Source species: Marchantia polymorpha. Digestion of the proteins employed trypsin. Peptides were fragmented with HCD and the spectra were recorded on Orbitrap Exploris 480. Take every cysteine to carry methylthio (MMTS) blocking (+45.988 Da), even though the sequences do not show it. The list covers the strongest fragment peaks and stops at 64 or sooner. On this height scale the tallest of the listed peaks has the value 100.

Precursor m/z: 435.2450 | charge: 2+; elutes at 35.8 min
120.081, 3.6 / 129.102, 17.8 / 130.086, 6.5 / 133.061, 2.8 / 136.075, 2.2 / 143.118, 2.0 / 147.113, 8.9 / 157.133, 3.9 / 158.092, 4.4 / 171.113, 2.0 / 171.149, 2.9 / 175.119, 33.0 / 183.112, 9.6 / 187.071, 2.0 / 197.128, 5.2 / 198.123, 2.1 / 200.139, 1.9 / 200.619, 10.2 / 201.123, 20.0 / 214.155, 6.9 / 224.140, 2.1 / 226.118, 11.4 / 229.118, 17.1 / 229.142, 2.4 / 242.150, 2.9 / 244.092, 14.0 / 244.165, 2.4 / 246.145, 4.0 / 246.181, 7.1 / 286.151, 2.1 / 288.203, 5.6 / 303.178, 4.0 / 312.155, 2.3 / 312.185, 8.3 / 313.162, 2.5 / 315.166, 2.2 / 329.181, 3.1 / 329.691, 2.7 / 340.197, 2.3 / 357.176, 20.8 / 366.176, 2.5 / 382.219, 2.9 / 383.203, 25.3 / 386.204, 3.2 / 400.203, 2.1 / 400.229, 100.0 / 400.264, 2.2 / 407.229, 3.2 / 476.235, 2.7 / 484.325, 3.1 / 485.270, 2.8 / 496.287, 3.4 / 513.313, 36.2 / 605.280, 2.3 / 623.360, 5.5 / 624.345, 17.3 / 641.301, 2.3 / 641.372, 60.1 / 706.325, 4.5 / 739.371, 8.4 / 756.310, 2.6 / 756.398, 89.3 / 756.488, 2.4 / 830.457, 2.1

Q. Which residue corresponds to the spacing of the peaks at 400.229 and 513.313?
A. Taking the difference yields 113.084, in agreement with leucine or isoleucine (L/I), residue mass 113.084.

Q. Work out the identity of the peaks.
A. 175.119 [y_1] | 303.178 [y_2] | 400.229 [y_3] | 513.313 [y_4] | 641.372 [y_5] | 756.398 [y_6] | 229.118 [b_2] | 357.176 [b_3] | 158.092 [y_1-NH3] | 286.151 [y_2-NH3] | 382.219 [y_3-H2O] | 383.203 [y_3-NH3] | 496.287 [y_4-NH3] | 624.345 [y_5-NH3] | 739.371 [y_6-NH3] | 201.123 [a_2] | 329.181 [a_3] | 198.123 [internal PQ-CO] | 214.155 [internal QL-CO] | 226.118 [internal PQ] | 242.150 [internal QL] | 244.092 [internal DQ]

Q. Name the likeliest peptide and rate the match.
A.
1. IDQLPQR (near certain)

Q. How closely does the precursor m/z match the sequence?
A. Error in ppm: -1.4 (calculated m/z 435.2456).

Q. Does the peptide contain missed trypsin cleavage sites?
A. No, none.

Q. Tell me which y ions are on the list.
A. y1, y2, y3, y4, y5 and y6.

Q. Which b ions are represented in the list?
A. b2 and b3.